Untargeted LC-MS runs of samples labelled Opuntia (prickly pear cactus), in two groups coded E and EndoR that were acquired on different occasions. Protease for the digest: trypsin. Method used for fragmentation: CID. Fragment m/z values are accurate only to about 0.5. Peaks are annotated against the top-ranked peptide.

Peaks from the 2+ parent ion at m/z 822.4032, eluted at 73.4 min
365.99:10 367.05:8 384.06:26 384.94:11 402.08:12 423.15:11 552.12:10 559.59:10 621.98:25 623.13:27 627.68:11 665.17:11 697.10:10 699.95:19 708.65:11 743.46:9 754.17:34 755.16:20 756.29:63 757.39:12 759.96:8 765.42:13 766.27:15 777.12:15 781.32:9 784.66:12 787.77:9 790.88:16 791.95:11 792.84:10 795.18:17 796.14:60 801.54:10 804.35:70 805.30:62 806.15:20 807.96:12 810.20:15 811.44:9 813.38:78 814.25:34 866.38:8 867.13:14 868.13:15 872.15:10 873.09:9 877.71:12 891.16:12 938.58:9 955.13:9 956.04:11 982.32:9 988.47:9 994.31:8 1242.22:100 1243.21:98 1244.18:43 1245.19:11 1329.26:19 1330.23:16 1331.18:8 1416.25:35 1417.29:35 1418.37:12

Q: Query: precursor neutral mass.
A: M = (m/z − 1.00728) × 2 = 1642.792 Da.

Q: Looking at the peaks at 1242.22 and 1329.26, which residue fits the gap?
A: The difference is 87.04, which corresponds to serine (S), residue mass 87.03.

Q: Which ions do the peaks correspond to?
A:
b4-18: 384.06
b4: 402.08
y3: 423.15
y4: 552.12
y5: 623.13
y11^2+: 665.17
y12^2+: 708.65
y6: 754.17
y6 iso1: 755.16
b7-17: 759.96
b7: 777.12
precursor-18^2+: 813.38
y7: 867.13
b8-18: 872.15
y8: 982.32
y10: 1242.22
y10 iso1: 1243.21
y11: 1329.26
y11 iso1: 1330.23
y12: 1416.25
y12 iso1: 1417.29

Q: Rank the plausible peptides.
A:
  INSSPYDIMAELYK 99%

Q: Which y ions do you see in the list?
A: y3, y4, y5, y6, y7, y8, y10, y11 and y12.

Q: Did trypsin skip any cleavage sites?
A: No, none.

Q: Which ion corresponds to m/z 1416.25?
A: m/z 1416.25 is y12: the last 12 residues (SSPYDIMAELYK), charge 1+.